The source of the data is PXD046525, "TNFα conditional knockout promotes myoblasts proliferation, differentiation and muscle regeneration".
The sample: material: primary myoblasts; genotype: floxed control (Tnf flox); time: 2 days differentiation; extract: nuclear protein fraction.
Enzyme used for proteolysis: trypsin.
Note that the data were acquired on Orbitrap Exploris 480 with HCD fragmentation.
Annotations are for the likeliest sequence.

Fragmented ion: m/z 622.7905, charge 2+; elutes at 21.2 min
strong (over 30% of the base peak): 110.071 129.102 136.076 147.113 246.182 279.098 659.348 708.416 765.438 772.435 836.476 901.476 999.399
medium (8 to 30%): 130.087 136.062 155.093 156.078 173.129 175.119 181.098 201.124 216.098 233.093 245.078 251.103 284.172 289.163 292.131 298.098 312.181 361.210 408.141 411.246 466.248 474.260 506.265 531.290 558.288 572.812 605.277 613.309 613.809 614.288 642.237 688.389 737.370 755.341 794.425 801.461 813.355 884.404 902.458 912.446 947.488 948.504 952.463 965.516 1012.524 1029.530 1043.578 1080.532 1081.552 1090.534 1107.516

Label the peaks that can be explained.
147.113 y(1); 246.182 y(2); 361.210 y(3); 947.488 y(8); 1107.516 y(9); 298.098 b(2); 755.341 b(6); 999.399 b(8); 129.102 y(1)-H2O; 130.087 y(1)-NH3; 614.288 parent-NH3^2; 110.071 immonium H

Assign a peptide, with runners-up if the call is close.
HC(+57.02)NMVLEN(+0.98)VK 99%

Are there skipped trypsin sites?
Missed cleavages: none.

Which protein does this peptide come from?
Small nuclear ribonucleoprotein Sm D2 (Snrpd2, P62317), residues 62 to 71.

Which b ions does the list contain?
b2, b6 and b8.

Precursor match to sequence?
Calculated m/z 622.7917 implies an error of -2.0 ppm.